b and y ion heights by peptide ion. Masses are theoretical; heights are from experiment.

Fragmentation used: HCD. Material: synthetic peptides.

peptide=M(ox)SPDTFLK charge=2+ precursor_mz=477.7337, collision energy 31
```
807.425 = 150 "y7"
720.393 = 999 "y6"
623.340 = 230 "y5"
508.313 = 240 "y4"
407.265 = 90 "y3"
360.700 = 360 "y6 2+"
260.197 = 140 "y2"
235.075 = 390 "b2"
147.113 = 260 "y1"
```

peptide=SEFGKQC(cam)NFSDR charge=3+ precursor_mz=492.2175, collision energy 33
```
1111.495 = 30 "y9"
1054.474 = 40 "y8"
926.378 = 649 "y7"
798.320 = 649 "y6"
694.307 = 20 "y11 2+"
638.289 = 250 "y5"
629.785 = 999 "y10 2+"
556.251 = 729 "y9 2+"
527.740 = 370 "y8 2+"
524.246 = 330 "y4"
463.693 = 30 "y7 2+"
377.178 = 420 "y3"
364.150 = 30 "b3"
290.146 = 80 "y2"
262.627 = 20 "y4 2+"
217.082 = 729 "b2"
175.119 = 410 "y1"
```

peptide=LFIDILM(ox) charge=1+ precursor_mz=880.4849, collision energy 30
```
715.439 = 30 "b6"
620.332 = 40 "y5"
602.355 = 270 "b5"
507.248 = 50 "y4"
489.271 = 999 "b4"
392.221 = 90 "y3"
374.244 = 150 "b3"
279.137 = 579 "y2"
261.160 = 629 "b2"
166.053 = 290 "y1"
```

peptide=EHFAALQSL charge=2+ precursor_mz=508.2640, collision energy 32
```
884.426 = 50 "b8"
797.394 = 160 "b7"
669.336 = 669 "b6"
556.251 = 999 "b5"
485.214 = 280 "b4"
414.177 = 280 "b3"
399.201 = 20 "b7 2+"
347.193 = 20 "y3"
335.171 = 50 "b6 2+"
267.109 = 340 "b2"
219.134 = 769 "y2"
132.102 = 490 "y1"
110.071 = 80 "imm. H"
```

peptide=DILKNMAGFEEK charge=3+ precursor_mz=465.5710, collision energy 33
```
1053.503 = 20 "y9"
925.408 = 370 "y8"
843.439 = 10 "b8"
811.365 = 130 "y7"
715.381 = 190 "b6"
680.325 = 380 "y6"
609.288 = 999 "y5"
584.340 = 390 "b5"
583.797 = 130 "y10 2+"
560.279 = 60 "b10 2+"
552.266 = 160 "y4"
527.255 = 210 "y9 2+"
470.297 = 110 "b4"
405.198 = 170 "y3"
342.202 = 80 "b3"
305.148 = 10 "y5 2+"
276.637 = 40 "y4 2+"
276.155 = 300 "y2"
229.118 = 350 "b2"
147.113 = 500 "y1"
```

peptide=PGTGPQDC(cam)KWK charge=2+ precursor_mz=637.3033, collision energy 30
```
1176.547 = 839 "y10"
1127.494 = 150 "b10"
1119.525 = 420 "y9"
1018.477 = 789 "y8"
961.456 = 939 "y7"
941.415 = 699 "b9"
736.345 = 210 "y5"
653.289 = 749 "b7"
621.318 = 729 "y4"
588.777 = 999 "y10 2+"
564.251 = 539 "b10 2+"
560.266 = 899 "y9 2+"
538.262 = 100 "b6"
509.742 = 500 "y8 2+"
481.232 = 500 "y7 2+"
461.287 = 200 "y3"
333.192 = 899 "y2"
313.151 = 380 "b4"
256.129 = 420 "b3"
155.081 = 659 "b2"
147.113 = 609 "y1"
```

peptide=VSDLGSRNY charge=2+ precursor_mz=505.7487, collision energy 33
```
911.422 = 709 "y8"
829.416 = 20 "b8"
824.390 = 659 "y7"
715.373 = 20 "b7"
709.363 = 539 "y6"
596.279 = 999 "y5"
539.257 = 120 "y4"
452.225 = 30 "y3"
415.219 = 30 "b4"
355.185 = 20 "y6 2+"
302.135 = 310 "b3"
296.124 = 10 "y2"
187.108 = 190 "b2"
182.081 = 40 "y1"
```

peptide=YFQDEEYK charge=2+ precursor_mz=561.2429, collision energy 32
```
958.415 = 696 "y7"
811.347 = 999 "y6"
683.288 = 656 "y5"
568.261 = 293 "y4"
554.225 = 30 "b4"
479.711 = 101 "y7 2+"
439.219 = 192 "y3"
406.177 = 40 "y6 2+"
311.139 = 303 "b2"
310.176 = 616 "y2"
147.113 = 293 "y1"
```

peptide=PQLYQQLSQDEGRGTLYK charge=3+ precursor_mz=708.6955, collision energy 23
```
1014.013 = 166 "y17 2+"
949.984 = 999 "y16 2+"
893.442 = 500 "y15 2+"
811.910 = 166 "y14 2+"
339.203 = 333 "b3"
226.119 = 500 "b2"
```

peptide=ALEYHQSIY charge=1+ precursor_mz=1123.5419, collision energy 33
```
942.468 = 230 "b8"
939.421 = 40 "y7"
829.384 = 749 "b7"
810.378 = 120 "y6"
742.352 = 899 "b6"
647.315 = 430 "y5"
614.293 = 999 "b5"
510.256 = 70 "y4"
477.234 = 130 "b4"
314.171 = 400 "b3"
295.165 = 40 "y2"
185.128 = 260 "b2"
```

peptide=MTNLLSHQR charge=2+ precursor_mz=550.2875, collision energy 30
```
968.527 = 200 "y8"
867.480 = 629 "y7"
753.437 = 400 "y6"
640.353 = 959 "y5"
573.307 = 30 "b5"
527.268 = 999 "y4"
484.767 = 420 "y8 2+"
460.222 = 200 "b4"
440.236 = 210 "y3"
434.243 = 260 "y7 2+"
377.222 = 50 "y6 2+"
347.138 = 350 "b3"
303.178 = 170 "y2"
233.095 = 210 "b2"
175.119 = 210 "y1"
```

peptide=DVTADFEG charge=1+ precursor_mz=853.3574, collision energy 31
```
778.325 = 35 "b7"
649.283 = 197 "b6"
639.262 = 23 "y6"
502.214 = 697 "b5"
467.177 = 70 "y4"
387.187 = 267 "b4"
352.150 = 279 "y3"
316.150 = 929 "b3"
215.103 = 999 "b2"
205.082 = 232 "y2"
```

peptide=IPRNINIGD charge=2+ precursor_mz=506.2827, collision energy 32
```
898.474 = 230 "y8"
878.521 = 30 "b8"
821.499 = 110 "b7"
801.421 = 50 "y7"
708.415 = 999 "b6"
594.372 = 160 "b5"
481.288 = 80 "b4"
449.741 = 20 "y8 2+"
439.764 = 20 "b8 2+"
411.253 = 20 "b7 2+"
367.245 = 10 "b3"
354.711 = 230 "b6 2+"
304.150 = 50 "y3"
297.690 = 30 "b5 2+"
191.066 = 230 "y2"
134.045 = 140 "y1"
```

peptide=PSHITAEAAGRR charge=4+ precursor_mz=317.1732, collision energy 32
```
831.443 = 30 "y8"
730.395 = 70 "y7"
659.358 = 120 "y6"
607.320 = 30 "b6"
530.316 = 280 "y5"
472.767 = 430 "y9 2+"
459.279 = 180 "y4"
435.235 = 80 "b4"
416.225 = 939 "y8 2+"
388.242 = 120 "y3"
365.701 = 909 "y7 2+"
361.200 = 110 "y10 3+"
330.183 = 509 "y6 2+"
322.151 = 649 "b3"
268.645 = 60 "b5 2+"
265.662 = 889 "y5 2+"
230.143 = 170 "y4 2+"
175.119 = 999 "y1"
161.579 = 120 "b3 2+"
```